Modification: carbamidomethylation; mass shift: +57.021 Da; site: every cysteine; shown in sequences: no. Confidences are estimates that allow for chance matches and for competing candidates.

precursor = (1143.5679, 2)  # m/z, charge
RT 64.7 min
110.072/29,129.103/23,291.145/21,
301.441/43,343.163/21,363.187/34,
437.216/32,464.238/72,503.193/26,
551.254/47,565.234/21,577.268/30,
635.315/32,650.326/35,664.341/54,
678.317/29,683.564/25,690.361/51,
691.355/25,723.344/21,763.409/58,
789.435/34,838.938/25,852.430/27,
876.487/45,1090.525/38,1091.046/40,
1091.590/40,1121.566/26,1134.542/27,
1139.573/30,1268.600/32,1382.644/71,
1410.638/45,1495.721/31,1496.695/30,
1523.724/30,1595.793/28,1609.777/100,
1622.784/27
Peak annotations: nothing assigned
ID: unidentified

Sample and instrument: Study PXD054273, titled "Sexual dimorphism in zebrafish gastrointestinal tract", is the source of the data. The sample under study is from Danio rerio. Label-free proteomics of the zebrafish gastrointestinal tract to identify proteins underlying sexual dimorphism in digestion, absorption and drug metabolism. Sample conditions: material: gastrointestinal tract. Proteolysis: trypsin. MS/MS on Q Exactive HF, fragmentation by HCD.